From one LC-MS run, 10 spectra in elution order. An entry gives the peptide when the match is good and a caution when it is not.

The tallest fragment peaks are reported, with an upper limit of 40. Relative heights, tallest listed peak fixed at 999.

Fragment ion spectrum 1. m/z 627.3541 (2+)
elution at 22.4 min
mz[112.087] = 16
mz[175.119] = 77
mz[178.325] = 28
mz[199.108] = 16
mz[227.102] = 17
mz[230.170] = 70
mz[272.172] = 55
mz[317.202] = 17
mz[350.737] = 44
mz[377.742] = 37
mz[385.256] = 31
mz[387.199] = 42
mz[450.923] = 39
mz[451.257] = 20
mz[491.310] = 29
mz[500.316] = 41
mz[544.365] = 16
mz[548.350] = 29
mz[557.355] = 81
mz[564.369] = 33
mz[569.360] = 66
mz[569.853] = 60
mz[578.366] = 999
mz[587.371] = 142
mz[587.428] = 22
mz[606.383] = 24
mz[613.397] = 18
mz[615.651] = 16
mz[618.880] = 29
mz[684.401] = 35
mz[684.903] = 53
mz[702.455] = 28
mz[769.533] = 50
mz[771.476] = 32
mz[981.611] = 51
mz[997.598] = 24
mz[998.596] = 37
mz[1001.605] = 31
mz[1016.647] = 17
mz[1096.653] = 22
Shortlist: {"[Acetyl]-MPGSRRVRPR": 0.50}
Matched peaks:
m/z 175.119: y1+
m/z 272.172: y2+
m/z 112.087: immonium R-NH3

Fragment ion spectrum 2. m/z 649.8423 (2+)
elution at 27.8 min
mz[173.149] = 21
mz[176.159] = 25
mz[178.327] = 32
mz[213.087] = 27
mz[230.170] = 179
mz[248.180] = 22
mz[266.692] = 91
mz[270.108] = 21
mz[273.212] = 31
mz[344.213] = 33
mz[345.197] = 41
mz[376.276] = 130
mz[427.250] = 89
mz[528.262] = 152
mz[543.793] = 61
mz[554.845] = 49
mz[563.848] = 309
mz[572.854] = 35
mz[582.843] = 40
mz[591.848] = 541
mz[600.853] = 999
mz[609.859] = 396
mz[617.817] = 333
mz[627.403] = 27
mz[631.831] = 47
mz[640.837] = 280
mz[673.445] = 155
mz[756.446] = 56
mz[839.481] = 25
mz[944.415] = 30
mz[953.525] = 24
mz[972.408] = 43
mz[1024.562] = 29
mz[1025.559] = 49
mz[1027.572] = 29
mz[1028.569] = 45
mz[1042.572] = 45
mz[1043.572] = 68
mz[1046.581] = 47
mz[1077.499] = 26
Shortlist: {"[TMT6plex]-DNS[Phospho]PSLK[TMT6plex]": 0.40}
Matched peaks:
m/z 376.276: y1+
m/z 673.445: y4+
m/z 345.197: b1+
m/z 528.262: b3-H3PO4+
m/z 600.853: precursor-H3PO4++
m/z 640.837: precursor-H2O++
m/z 230.170: whole tag

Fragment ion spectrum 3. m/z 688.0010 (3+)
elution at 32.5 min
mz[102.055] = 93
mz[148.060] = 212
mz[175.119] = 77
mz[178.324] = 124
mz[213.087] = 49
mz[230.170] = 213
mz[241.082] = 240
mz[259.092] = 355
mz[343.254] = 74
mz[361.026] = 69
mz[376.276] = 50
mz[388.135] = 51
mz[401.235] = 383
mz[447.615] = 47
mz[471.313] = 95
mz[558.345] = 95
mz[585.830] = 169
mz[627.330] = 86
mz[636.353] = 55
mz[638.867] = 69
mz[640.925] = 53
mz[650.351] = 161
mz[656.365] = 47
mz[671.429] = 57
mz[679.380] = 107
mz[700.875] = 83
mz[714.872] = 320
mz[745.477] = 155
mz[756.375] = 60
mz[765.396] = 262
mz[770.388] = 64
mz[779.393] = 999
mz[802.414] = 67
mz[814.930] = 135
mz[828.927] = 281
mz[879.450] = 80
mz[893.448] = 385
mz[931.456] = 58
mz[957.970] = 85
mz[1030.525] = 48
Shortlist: no reliable match

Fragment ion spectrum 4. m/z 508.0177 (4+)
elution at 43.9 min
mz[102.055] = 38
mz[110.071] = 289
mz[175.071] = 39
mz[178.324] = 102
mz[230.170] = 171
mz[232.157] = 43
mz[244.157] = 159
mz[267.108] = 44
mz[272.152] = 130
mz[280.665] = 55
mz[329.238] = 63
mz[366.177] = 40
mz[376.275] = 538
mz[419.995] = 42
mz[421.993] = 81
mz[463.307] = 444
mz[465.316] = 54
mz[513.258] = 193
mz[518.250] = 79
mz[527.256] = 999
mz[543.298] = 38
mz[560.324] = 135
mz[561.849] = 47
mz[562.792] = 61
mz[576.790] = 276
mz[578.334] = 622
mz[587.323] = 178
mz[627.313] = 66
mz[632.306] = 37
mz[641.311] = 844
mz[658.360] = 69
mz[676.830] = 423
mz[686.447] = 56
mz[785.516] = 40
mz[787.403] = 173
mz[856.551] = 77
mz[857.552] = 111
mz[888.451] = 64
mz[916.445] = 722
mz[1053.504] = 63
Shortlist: no peptide assigned

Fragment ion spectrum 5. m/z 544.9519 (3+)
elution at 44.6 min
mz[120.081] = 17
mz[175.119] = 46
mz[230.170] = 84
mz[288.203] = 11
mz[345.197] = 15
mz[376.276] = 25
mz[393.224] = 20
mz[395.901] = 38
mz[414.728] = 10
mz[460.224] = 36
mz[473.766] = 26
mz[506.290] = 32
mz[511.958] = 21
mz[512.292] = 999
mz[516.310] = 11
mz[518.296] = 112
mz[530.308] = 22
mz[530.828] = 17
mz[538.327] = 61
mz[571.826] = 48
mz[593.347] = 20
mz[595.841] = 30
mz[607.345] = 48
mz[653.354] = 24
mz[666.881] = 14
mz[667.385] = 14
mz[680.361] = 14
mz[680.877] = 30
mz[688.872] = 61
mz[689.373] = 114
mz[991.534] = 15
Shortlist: {"[TMT6plex]-DDEK[TMT6plex]LT[Phospho]AFR": 0.95}
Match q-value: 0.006
Matched peaks:
m/z 175.119: y1+
m/z 393.224: y3+
m/z 345.197: b1+
m/z 460.224: b2+
m/z 473.766: b4++
m/z 530.308: b5++
m/z 538.327: y7-H3PO4++
m/z 595.841: y8-H3PO4++
m/z 571.826: b6-H3PO4++
m/z 607.345: b7-H3PO4++
m/z 680.877: b8-H3PO4++
m/z 512.292: precursor-H3PO4+++
m/z 120.081: immonium F
m/z 230.170: whole tag

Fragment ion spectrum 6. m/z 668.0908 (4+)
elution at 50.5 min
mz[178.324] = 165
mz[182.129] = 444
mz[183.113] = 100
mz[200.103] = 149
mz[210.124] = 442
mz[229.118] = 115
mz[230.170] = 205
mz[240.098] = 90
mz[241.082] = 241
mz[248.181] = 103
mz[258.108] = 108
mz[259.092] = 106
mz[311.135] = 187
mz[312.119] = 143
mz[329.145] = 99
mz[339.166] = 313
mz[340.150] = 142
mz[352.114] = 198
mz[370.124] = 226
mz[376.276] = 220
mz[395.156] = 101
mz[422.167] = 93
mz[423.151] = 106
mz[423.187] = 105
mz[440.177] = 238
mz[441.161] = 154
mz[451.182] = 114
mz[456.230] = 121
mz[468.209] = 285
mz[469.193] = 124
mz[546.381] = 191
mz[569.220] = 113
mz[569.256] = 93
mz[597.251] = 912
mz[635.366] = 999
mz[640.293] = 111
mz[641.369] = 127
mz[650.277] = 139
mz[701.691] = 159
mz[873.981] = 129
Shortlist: {"[TMT6plex]-HSSQNQISSGS[Phospho]PPSTATFGLK[TMT6plex]": 0.25, "[TMT6plex]-HSSQNQISS[Phospho]GSPPSTATFGLK[TMT6plex]": 0.05, "[TMT6plex]-HSSQNQIS[Phospho]SGSPPSTATFGLK[TMT6plex]": 0.05, "[TMT6plex]-HSSQNQISSGSPPS[Phospho]TATFGLK[TMT6plex]": 0.05}
Matched peaks (best match):
m/z 376.276: y1+
m/z 546.381: y3+
m/z 456.230: b6++
m/z 230.170: whole tag

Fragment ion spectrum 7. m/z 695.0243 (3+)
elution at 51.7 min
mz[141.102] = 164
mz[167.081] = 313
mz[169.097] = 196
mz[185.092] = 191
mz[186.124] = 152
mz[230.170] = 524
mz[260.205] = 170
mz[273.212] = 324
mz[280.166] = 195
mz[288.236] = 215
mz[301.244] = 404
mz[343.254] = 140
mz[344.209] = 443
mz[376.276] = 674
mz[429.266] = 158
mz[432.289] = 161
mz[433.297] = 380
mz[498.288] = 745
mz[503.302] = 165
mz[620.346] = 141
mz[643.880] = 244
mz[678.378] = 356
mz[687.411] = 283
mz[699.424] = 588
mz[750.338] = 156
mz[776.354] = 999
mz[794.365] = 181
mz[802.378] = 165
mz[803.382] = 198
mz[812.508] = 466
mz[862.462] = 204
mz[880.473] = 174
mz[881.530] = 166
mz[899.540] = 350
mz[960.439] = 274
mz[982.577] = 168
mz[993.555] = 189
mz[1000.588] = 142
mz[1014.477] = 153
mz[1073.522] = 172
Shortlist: no confident match

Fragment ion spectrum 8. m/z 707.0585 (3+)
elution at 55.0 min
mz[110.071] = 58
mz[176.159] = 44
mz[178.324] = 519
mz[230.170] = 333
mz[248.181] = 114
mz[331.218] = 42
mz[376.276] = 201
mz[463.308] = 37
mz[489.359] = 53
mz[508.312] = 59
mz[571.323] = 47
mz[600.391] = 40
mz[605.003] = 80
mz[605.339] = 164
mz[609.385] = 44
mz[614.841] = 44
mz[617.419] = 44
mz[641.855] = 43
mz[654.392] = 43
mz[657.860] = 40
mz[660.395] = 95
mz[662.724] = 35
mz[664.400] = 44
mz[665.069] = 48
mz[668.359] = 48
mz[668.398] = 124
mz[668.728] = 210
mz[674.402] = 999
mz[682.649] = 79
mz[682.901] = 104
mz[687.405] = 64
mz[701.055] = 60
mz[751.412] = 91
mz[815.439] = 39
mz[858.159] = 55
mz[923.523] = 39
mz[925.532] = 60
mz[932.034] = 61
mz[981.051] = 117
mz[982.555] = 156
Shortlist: unknown

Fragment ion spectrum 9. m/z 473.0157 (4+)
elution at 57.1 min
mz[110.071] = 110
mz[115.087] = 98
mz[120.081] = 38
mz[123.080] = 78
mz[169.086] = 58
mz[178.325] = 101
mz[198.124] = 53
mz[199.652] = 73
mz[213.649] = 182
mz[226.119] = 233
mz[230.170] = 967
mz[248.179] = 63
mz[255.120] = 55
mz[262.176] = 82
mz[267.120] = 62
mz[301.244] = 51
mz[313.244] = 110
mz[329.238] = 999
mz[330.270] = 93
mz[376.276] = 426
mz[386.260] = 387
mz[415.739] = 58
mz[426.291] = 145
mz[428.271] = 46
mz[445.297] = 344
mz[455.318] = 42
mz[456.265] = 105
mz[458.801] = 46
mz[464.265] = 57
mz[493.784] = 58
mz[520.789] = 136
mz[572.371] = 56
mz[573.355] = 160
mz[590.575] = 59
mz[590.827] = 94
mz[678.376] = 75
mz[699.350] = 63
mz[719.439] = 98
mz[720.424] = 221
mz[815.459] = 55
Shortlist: unassigned

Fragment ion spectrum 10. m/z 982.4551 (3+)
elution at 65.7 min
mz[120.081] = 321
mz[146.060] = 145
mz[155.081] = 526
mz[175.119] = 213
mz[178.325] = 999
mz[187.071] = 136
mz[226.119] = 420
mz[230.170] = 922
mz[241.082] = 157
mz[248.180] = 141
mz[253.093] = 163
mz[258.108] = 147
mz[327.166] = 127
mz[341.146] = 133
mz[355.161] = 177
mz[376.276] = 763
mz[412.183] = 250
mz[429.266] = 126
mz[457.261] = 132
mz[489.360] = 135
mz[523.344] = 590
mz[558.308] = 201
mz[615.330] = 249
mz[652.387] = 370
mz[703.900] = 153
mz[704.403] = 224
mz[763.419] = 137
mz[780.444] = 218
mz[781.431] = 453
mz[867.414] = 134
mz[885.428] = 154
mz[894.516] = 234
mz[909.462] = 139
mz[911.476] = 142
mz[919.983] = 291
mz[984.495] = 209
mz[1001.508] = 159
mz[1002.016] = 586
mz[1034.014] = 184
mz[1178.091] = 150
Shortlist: unassigned

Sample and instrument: This one is from Mus musculus. Digestion was done with trypsin. These spectra were measured on Orbitrap Fusion Lumos.